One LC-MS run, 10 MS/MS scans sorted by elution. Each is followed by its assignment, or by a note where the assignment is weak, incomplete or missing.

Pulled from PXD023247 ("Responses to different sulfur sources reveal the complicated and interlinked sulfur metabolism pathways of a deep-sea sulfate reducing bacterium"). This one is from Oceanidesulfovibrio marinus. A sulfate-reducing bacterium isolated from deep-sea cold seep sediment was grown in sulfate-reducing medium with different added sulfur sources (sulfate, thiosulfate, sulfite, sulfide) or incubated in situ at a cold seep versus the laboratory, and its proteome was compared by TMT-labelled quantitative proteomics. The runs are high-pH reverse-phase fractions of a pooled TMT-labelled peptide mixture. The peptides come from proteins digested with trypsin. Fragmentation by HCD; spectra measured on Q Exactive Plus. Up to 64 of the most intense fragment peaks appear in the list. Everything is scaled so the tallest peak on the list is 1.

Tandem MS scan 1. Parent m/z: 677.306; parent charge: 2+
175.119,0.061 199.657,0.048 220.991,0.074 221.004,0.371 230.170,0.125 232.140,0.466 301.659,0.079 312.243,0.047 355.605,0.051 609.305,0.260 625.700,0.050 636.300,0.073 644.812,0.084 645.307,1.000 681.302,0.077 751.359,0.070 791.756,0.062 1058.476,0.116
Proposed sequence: none found

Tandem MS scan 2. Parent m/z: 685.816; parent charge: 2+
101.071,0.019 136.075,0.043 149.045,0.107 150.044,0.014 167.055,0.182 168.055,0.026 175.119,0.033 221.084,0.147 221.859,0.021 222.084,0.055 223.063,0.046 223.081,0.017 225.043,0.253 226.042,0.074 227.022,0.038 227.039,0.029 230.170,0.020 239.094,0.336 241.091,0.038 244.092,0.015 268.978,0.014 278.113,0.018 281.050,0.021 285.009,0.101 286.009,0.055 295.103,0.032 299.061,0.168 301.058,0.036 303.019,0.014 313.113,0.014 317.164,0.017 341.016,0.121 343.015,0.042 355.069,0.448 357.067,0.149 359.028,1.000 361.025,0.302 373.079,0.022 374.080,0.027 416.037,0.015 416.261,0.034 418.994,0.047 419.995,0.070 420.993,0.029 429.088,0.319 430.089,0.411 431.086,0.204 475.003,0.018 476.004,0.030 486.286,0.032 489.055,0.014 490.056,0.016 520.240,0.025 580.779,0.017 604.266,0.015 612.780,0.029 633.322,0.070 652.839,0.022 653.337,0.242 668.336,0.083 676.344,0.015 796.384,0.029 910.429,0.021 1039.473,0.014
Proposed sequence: (tmt)-GQAM(ox)YNEQGAG
Posterior probability: 0.75
Interpreted peaks: b3 486.286; b4 633.322; b5 796.384; b6 910.429; b7 1039.473; imm(Q) 101.071; imm(Y) 136.075; tag ion 230.170

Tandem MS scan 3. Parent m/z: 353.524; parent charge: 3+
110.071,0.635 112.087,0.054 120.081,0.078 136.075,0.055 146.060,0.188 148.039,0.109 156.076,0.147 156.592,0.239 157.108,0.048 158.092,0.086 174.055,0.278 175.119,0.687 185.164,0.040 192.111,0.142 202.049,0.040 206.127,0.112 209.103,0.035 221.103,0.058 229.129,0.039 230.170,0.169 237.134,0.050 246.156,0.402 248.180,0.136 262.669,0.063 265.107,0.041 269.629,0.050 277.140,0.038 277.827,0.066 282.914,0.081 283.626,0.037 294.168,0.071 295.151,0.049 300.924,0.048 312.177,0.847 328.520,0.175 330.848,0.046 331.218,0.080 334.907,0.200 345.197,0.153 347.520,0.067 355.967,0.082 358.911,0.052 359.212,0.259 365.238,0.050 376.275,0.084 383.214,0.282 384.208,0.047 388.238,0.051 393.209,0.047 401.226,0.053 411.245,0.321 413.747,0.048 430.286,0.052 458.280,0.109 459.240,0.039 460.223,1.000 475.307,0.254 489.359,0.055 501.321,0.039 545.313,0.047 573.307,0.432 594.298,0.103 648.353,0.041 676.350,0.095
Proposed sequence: no reliable match

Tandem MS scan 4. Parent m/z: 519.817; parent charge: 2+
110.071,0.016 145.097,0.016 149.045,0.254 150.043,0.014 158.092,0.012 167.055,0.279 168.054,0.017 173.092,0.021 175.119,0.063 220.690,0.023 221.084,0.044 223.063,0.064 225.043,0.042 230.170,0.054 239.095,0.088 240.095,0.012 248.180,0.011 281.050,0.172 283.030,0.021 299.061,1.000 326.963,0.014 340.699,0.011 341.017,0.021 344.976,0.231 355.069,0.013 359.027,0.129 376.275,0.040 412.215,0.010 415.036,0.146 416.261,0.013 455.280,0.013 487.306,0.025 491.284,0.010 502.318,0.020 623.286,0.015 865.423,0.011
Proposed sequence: (tmt)-EHLALAR
Posterior probability: 0.45
Interpreted peaks: y1 175.119; b4^2 340.699; y1-17 158.092; imm(H) 110.071; tag ion 230.170

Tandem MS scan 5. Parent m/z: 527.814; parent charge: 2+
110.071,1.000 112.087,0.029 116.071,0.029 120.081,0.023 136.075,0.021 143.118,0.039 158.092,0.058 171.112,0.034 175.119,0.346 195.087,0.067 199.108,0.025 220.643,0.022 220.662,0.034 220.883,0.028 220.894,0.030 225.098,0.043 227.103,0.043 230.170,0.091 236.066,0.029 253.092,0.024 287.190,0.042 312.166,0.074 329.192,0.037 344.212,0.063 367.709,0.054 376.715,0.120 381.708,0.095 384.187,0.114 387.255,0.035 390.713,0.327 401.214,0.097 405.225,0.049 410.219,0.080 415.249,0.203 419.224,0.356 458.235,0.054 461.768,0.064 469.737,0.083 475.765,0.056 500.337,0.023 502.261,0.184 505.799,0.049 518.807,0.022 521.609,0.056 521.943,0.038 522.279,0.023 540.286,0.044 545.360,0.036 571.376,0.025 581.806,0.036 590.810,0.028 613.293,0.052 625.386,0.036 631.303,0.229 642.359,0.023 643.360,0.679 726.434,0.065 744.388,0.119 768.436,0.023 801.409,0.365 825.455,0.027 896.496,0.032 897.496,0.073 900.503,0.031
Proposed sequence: (tmt)-GPAGLTPGR
Posterior probability: 0.45
Interpreted peaks: y1 175.119; y3 329.192; y8 768.436; b1 287.190; b5 625.386; b6 726.434; y1-17 158.092; y3-17 312.166; precursor-18^2 518.807; imm(R-17) 112.087; tag ion 230.170

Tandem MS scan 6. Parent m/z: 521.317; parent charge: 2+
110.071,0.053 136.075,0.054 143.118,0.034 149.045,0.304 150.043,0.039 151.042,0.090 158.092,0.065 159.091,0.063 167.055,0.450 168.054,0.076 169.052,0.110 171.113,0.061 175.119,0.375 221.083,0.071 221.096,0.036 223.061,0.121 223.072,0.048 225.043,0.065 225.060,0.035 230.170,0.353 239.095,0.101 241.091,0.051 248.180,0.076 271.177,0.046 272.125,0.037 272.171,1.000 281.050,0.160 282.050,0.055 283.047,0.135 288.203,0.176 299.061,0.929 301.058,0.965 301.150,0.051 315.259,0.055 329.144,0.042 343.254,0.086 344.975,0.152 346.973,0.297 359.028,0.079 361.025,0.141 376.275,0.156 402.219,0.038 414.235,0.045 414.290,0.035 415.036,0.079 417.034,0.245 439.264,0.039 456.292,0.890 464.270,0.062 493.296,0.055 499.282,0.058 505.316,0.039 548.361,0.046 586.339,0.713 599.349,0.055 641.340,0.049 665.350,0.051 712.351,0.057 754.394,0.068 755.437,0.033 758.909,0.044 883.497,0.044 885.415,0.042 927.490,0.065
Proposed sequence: (tmt)-IAGDPALR
Posterior probability: 0.65
Interpreted peaks: y1 175.119; y2 288.203; y4 456.292; b1 343.254; b2 414.290; b4 586.339; y1-17 158.092; y2-17 271.177; y4-17 439.264; a1 315.259; tag ion 230.170

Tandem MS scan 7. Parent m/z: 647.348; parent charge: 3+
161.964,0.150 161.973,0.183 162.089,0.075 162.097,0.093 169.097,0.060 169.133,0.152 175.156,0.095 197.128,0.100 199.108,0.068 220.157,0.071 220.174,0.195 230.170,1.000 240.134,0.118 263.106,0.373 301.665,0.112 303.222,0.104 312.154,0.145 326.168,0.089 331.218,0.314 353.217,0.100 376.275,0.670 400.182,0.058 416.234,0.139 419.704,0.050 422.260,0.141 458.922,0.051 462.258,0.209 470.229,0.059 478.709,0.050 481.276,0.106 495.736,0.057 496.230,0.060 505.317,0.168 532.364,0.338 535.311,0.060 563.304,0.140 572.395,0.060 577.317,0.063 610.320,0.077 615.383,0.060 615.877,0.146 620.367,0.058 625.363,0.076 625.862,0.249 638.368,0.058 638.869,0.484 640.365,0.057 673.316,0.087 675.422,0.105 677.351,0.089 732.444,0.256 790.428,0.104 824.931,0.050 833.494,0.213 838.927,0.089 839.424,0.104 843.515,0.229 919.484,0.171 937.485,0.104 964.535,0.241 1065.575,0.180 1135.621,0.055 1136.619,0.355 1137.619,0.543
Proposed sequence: not identified

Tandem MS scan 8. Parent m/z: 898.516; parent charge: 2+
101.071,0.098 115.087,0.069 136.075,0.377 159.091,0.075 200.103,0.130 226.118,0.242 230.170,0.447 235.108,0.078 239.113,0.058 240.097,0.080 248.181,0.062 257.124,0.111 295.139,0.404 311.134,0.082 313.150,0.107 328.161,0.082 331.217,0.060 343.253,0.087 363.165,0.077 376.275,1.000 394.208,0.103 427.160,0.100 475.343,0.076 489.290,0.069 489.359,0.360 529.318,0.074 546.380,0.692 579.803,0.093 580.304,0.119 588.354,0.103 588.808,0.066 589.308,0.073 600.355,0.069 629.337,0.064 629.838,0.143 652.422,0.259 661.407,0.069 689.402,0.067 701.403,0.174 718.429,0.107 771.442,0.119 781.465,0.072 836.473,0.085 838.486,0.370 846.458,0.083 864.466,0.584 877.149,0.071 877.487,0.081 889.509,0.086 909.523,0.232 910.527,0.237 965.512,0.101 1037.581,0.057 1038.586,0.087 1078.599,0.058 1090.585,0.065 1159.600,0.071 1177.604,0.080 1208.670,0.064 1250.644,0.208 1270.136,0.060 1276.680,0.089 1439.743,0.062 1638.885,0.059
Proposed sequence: unknown

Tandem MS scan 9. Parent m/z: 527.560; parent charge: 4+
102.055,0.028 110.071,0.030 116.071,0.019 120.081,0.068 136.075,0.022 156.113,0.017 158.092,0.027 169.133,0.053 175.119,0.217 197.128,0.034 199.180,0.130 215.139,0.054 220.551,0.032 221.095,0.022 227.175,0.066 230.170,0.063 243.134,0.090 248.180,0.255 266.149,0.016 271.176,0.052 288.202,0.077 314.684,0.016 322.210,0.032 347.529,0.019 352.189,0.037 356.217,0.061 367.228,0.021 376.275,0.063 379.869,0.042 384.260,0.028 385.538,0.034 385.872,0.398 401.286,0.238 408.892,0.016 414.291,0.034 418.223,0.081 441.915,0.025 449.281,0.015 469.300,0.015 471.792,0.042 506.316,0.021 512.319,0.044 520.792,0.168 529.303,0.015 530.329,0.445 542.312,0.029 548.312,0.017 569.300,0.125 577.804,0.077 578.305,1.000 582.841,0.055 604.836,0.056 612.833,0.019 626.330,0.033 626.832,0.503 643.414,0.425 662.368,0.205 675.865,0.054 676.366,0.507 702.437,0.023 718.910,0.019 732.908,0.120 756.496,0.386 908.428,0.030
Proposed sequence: no reliable match

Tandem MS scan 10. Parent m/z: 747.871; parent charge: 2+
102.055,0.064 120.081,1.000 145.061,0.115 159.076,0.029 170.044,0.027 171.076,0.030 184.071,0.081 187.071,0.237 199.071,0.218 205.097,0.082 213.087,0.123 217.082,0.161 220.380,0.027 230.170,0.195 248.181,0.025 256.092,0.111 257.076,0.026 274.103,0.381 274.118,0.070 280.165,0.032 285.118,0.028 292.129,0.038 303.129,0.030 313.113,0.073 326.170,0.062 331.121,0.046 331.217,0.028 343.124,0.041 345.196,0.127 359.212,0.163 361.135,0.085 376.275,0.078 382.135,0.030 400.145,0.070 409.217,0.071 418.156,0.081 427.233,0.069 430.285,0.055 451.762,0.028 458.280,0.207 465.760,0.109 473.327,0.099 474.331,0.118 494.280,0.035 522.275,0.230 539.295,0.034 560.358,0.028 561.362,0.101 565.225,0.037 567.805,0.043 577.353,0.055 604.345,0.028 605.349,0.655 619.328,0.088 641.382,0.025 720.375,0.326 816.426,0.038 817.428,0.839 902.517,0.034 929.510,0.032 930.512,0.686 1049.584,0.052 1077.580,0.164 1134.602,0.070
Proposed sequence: no peptide assigned